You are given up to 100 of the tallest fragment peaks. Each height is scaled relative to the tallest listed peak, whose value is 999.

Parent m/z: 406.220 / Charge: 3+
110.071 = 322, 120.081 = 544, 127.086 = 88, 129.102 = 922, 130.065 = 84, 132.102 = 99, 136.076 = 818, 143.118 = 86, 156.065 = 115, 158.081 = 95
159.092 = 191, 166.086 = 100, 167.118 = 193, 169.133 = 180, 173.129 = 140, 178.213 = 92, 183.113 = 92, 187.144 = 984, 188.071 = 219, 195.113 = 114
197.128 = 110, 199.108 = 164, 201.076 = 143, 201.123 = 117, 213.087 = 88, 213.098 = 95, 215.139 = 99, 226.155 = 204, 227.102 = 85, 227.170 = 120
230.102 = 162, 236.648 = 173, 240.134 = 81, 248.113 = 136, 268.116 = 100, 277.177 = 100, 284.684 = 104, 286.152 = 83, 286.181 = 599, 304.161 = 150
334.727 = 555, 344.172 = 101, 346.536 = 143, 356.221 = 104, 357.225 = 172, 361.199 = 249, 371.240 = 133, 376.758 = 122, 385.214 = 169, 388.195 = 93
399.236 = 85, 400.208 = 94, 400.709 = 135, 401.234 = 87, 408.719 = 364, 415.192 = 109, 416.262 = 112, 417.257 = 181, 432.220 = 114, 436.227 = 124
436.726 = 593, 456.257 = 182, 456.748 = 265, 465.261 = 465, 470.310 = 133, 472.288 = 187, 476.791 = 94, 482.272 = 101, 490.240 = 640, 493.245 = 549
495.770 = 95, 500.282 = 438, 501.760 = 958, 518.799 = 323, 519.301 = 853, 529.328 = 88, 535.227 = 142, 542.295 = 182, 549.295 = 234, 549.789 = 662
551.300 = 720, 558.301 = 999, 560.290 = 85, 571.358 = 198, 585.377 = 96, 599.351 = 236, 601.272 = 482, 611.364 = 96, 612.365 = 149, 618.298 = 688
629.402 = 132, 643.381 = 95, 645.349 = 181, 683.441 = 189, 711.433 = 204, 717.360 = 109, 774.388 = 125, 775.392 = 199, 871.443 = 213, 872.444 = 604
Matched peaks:
mz,ion
361.199,y2 +RW
490.240,y3 +E
618.298,y4 +Q
717.360,y5 +V
501.760,y7++ +RE
558.301,y8++ +L
215.139,b2 +TL
371.240,b3 +R
500.282,b4 +E
599.351,b5 +V
344.172,y2-NH3
601.272,y4-NH3
415.192,y6-NH3++
493.245,y7-NH3++
549.295,y8-H2O++
549.789,y8-NH3++
197.128,b2-H2O
482.272,b4-H2O
187.144,a2
472.288,a4
571.358,a5
399.236,internal LRE
159.092,immonium W
Putative peptide: TLREVQERW
Conf.: 0.99
Next best: -
Mods: none
Elemental formula: C53H85N17O16
Cleavages seen: 7 of 8
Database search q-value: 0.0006
Source protein: Microspherule protein 1 (MCRS1, Q96EZ8)
Organism: Homo sapiens
Residues whose order the peaks leave open: R8-W9

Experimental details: The sample material stems from Homo sapiens. No protease digestion was performed before the peptides were measured. Peptides were fragmented with HCD and the spectra were recorded on Orbitrap Fusion Lumos.